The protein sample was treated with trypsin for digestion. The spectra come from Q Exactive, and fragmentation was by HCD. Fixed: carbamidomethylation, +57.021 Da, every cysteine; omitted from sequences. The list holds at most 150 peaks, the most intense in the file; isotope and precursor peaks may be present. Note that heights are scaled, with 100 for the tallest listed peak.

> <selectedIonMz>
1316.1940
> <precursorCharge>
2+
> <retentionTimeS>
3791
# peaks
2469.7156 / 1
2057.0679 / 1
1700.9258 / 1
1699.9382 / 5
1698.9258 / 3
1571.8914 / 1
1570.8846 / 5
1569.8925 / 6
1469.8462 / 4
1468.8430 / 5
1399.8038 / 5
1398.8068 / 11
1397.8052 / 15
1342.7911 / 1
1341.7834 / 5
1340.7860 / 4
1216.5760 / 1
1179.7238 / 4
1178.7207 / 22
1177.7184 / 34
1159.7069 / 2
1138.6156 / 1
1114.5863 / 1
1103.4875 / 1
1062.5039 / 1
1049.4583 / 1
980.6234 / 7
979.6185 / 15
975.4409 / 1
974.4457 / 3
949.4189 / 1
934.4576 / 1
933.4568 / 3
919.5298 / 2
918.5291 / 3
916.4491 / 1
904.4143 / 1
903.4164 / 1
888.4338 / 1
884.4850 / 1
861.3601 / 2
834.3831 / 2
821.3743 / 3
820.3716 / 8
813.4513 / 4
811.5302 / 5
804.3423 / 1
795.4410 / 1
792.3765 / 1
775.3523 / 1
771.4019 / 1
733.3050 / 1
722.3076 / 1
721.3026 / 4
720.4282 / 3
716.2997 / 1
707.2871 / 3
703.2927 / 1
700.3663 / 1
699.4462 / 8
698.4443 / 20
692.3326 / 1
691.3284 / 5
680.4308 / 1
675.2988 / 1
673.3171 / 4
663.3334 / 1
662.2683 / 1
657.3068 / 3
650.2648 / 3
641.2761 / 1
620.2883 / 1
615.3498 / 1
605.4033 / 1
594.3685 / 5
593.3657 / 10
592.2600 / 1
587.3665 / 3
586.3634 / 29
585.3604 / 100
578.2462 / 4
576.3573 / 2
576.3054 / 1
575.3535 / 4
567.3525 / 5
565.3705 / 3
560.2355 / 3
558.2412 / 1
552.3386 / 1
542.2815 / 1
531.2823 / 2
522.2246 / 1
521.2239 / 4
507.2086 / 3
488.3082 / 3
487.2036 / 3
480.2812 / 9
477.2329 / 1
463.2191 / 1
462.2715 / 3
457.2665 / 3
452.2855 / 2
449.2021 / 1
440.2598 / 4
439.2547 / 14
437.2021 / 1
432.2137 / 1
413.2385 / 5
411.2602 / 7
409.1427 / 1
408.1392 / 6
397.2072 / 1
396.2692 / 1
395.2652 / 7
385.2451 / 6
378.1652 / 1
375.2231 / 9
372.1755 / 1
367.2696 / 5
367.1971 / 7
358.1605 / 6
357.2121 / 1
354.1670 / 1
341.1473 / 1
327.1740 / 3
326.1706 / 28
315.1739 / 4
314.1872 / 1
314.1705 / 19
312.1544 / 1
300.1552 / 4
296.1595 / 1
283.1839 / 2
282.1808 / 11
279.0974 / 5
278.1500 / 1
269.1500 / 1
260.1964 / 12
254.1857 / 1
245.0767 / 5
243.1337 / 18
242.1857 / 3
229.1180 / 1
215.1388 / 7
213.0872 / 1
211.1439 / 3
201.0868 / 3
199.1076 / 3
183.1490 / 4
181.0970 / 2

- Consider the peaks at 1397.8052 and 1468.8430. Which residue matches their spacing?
  They sit 71.0378 apart, and that matches alanine (A) (residue mass 71.0371).

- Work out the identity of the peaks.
  260.20 y2 +LK | 375.22 y3 +D | 488.31 y4 +L | 585.36 y5 +P | 698.44 y6 +I | 811.53 y7 +I | 979.62 y9 +PA | 1177.72 y11 +PT | 1340.79 y12 +Y | 1397.81 y13 +G | 1468.84 y14 +A | 1569.89 y15 +T | 1698.93 y16 +E | 243.13 b2 +LE | 314.17 b3 +A | 413.24 b4 +V | 576.31 b5 +Y | 691.33 b6 +D | 820.37 b7 +E | 933.46 b8 +I | 1062.50 b9 +E | 242.19 y2-H2O | 357.21 y3-H2O | 567.35 y5-H2O | 680.43 y6-H2O | 1159.71 y11-H2O | 296.16 b3-H2O | 673.32 b6-H2O | 1216.58 b11-H2O | 215.14 a2 | 385.25 a4 | 663.33 a6 | 792.38 a7 | 181.10 internal PT-H2O | 183.15 internal IP-CO | 199.11 internal PT | 201.09 internal EA | 211.14 internal IP | 229.12 internal LD | 245.08 internal DE | 279.10 internal YD | 282.18 internal PAI | 300.16 internal EAV | 326.17 internal PLD | 354.17 internal EIE-H2O | 358.16 internal DEI | 367.20 internal PTPA | 372.18 internal EIE | 378.17 internal VYD | 395.27 internal PAII | 408.14 internal YDE | 439.25 internal IPLD | 449.20 internal AVYD | 463.22 internal EAVY | 480.28 internal PTPAI | 487.20 internal DEIE | 507.21 internal VYDE | 521.22 internal YDEI | 593.37 internal PTPAII | 605.40 internal PAIIPL | 283.18 internal PAI isotope | 315.17 b3 isotope | 327.17 internal PLD isotope | 396.27 internal PAII isotope | 409.14 internal YDE isotope | 440.26 internal IPLD isotope | 522.22 internal YDEI isotope | 586.36 y5 isotope | 587.37 y5 2nd isotope | 594.37 internal PTPAII isotope | 692.33 b6 isotope | 699.45 y6 isotope | 821.37 b7 isotope | 934.46 b8 isotope | 980.62 y9 isotope | 1178.72 y11 isotope | 1179.72 y11 2nd isotope | 1341.78 y12 isotope | 1342.79 y12 2nd isotope | 1398.81 y13 isotope | 1399.80 y13 2nd isotope | 1469.85 y14 isotope | 1570.88 y15 isotope | 1571.89 y15 2nd isotope | 1699.94 y16 isotope

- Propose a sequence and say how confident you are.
  LEAVYDEIETAGYPTPAIIPLDLK
P(correct): 99%

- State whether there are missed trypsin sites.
  No.

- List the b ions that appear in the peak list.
  b2, b3, b4, b5, b6, b7, b8 and b9.

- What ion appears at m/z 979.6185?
  m/z 979.6185 = y9; the last 9 residues (PAIIPLDLK), charge 1+.

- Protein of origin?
  NAD-or NADP-dependent oxidoreductase (VSAL_I1160, B6EJI2), residues 49 to 72.